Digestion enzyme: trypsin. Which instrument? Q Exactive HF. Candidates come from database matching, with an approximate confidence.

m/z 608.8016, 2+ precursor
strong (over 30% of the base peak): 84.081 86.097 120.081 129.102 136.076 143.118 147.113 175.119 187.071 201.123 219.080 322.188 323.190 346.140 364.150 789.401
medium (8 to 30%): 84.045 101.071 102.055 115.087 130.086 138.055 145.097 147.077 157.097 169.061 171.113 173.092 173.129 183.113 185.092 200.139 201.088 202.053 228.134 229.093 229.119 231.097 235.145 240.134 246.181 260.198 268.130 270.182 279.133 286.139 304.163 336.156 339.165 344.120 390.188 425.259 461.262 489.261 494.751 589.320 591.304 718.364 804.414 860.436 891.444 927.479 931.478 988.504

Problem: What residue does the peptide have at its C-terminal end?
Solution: K (lysine).

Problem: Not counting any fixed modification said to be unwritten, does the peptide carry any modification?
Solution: No, none.

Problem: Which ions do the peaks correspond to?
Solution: 147.113 [y1+], 260.198 [y2+], 589.320 [y5+], 718.364 [y6+], 789.401 [y7+], 860.436 [y8+], 931.478 [y9+], 187.071 [b2+], 286.139 [b3+], 129.102 [y1-H2O+], 130.086 [y1-NH3+], 169.061 [b2-H2O+], 268.130 [b3-H2O+], 339.165 [b4-H2O+], 102.055 [a1+], 228.134 [int(GVA)], 84.045 [imm. E-H2O], 84.081 [imm. K-NH3], 86.097 [imm. L/I]

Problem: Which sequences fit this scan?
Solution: EGVAAAEAEEIK [90%]